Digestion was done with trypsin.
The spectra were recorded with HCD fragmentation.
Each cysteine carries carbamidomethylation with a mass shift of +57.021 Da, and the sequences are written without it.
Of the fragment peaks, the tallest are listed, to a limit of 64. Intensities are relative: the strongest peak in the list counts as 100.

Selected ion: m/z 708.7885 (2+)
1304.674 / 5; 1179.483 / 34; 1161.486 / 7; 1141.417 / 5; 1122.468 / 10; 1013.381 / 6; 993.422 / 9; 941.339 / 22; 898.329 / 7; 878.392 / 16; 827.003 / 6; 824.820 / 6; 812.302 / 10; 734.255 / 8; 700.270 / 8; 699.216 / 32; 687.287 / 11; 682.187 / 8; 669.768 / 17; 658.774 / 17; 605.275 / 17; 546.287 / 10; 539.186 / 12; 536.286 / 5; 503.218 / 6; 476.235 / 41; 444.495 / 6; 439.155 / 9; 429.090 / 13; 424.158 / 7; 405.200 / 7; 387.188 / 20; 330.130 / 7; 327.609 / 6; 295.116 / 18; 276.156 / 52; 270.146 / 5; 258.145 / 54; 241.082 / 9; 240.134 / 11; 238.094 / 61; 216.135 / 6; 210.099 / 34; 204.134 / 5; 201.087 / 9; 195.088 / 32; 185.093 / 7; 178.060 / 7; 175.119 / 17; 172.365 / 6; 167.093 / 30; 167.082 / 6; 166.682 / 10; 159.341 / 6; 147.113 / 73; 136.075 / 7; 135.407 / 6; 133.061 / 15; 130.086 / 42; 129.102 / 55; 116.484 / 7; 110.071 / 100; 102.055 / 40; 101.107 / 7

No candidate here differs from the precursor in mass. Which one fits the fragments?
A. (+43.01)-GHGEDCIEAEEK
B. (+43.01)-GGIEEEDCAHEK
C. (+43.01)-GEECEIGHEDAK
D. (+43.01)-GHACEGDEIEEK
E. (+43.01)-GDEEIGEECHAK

Answer: A
The number of matched b and y ions is 18 for A, 4 for B, 2 for C, 7 for D and 2 for E.

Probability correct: 99%
Fragment annotation: imm H 110.071, y1 147.113, b2 238.094, y1-H2O 129.102, y2-H2O 258.145, y2 276.156, y1-NH3 130.086, y4 476.235, imm E 102.055, y10 1179.483, a2 210.099, internal-HG 195.088, b6 699.216, internal-HG-CO 167.093, b8 941.339, y3-H2O 387.188, b3 295.116, y5 605.275, y11++ 658.774, y7 878.392, b5 539.186, b7 812.302, y9 1122.468, internal-EA 201.087, y8 993.422, internal-HGED 439.155, precursor-NH3++ 700.270, b4 424.158, y10-H2O 1161.486, y3 405.200, imm K 101.107, internal-EAE 330.130, b10 1141.417